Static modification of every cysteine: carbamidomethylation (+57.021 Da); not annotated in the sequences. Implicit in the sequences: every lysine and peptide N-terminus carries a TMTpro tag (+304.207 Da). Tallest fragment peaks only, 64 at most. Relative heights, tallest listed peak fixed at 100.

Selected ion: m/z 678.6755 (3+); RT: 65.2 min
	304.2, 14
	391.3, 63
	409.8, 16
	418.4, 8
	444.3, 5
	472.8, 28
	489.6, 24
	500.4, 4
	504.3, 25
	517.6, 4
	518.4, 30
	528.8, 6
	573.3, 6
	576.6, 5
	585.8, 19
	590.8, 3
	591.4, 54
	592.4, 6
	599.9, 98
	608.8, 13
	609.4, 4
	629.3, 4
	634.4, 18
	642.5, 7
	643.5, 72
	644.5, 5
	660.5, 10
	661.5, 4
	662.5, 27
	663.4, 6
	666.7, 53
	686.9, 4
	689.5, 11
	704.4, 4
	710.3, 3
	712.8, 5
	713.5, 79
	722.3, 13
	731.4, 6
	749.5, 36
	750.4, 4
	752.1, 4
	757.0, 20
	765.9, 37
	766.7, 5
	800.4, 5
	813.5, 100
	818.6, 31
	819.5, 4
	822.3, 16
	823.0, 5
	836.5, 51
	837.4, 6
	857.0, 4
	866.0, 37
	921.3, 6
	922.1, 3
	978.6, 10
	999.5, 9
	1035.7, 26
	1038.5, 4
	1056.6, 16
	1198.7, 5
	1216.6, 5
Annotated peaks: 304.2 y2 | 391.3 y3 | 409.8 y8-H2O 2+ or b5 2+ | 500.4 y9 2+ | 504.3 y4 | 518.4 b7 2+ | 528.8 y10 2+ | 573.3 y5-H2O | 591.4 y5 | 592.4 y5 isotope | 599.9 b8 2+ | 608.8 y11 2+ | 634.4 b9-H2O 2+ | 643.5 b9 2+ | 662.5 y6 | 663.4 y6 isotope | 686.9 b10 2+ | 689.5 b4 | 713.5 b11-H2O 2+ | 722.3 b11 2+ | 731.4 y7-H2O | 749.5 y7 | 750.4 y7 isotope | 757.0 b12-H2O 2+ | 765.9 b12 2+ | 813.5 b13-H2O 2+ | 818.6 b5 | 819.5 b5 isotope | 822.3 b13 2+ | 836.5 y8 | 837.4 y8 isotope | 857.0 b14-H2O 2+ | 866.0 b14 2+ | 978.6 b6 | 999.5 y9 | 1035.7 b7 | 1038.5 y10-H2O | 1056.6 y10 | 1198.7 b8 | 1216.6 y11
Potential peptides:
  AISLECGYSSASLSER 99%
PTMs: only the fixed ones
Matched intensity: 82%
Bond coverage: 11 of 15
Protein: MrfA-like Zn-binding domain-containing protein (DEJ51_25575, A0A5P2DSM3)
Species: Streptomyces venezuelae
Neutral mass: 2033.005 Da
Order not fixed by the main ion series: A1-L4, E15-R16

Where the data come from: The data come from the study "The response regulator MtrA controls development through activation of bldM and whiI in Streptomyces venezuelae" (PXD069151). The origin of the sample is Streptomyces venezuelae. Sample details: strain: NRRL B-65442; material: mycelium from agar colonies; time: 5 days; mixed channels: wild type and mtrA deletion, each on MYM agar and R2YE agar; genome: NZ_CP018074.1. Proteins were digested with trypsin. Instrument: Orbitrap Eclipse (fragmentation by CID). Fragments were measured at unit resolution, so match them within 0.5 m/z.